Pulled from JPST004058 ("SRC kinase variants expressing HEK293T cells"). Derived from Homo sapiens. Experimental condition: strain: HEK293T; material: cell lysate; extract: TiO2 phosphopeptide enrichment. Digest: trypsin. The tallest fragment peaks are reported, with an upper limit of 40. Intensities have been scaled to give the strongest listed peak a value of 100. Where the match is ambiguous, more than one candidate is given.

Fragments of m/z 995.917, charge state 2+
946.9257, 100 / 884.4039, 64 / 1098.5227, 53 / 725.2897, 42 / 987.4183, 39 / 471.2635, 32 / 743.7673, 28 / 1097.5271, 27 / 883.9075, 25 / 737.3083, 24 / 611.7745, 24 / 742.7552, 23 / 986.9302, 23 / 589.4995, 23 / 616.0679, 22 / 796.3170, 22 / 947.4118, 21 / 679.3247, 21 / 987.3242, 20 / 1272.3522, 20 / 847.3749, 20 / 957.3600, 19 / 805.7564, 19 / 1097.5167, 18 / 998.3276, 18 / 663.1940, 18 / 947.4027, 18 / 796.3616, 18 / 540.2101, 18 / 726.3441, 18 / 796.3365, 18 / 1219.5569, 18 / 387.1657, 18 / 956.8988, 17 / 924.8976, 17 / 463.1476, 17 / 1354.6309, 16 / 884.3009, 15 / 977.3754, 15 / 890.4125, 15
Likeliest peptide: GS[Phospho]PGEEWAPEVGEDAPQR (90%)
Molecular formula: C81H120N23O34P; Share of listed intensity explained: 32%; Backbone bonds with an ion: 4 of 17; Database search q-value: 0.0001; Species: Homo sapiens; Precursor neutral mass: 1989.819 Da; Stretches of unproven order: G1-S2, P3-E6, W7-A8, P9-D14, A15-R18
Peaks accounted for:
946.9257, 100 [prec-H3PO4++] / 884.4039, 64 [n/a] / 1098.5227, 53 [n/a] / 725.2897, 42 [b7-H3PO4] / 987.4183, 39 [prec-NH3++] / 471.2635, 32 [y4] / 743.7673, 28 [n/a] / 1097.5271, 27 [y10] / 883.9075, 25 [y16++] / 737.3083, 24 [n/a] / 611.7745, 24 [n/a] / 742.7552, 23 [n/a] / 986.9302, 23 [n/a] / 589.4995, 23 [n/a] / 616.0679, 22 [n/a] / 796.3170, 22 [b8-H3PO4] / 947.4118, 21 [n/a] / 679.3247, 21 [n/a] / 987.3242, 20 [n/a] / 1272.3522, 20 [n/a] / 847.3749, 20 [n/a] / 957.3600, 19 [n/a] / 805.7564, 19 [n/a] / 1097.5167, 18 [n/a] / 998.3276, 18 [n/a] / 663.1940, 18 [n/a] / 947.4027, 18 [n/a] / 796.3616, 18 [n/a] / 540.2101, 18 [n/a] / 726.3441, 18 [n/a] / 796.3365, 18 [n/a] / 1219.5569, 18 [n/a] / 387.1657, 18 [EWA internal] / 956.8988, 17 [n/a] / 924.8976, 17 [n/a] / 463.1476, 17 [n/a] / 1354.6309, 16 [y12] / 884.3009, 15 [n/a] / 977.3754, 15 [n/a] / 890.4125, 15 [n/a]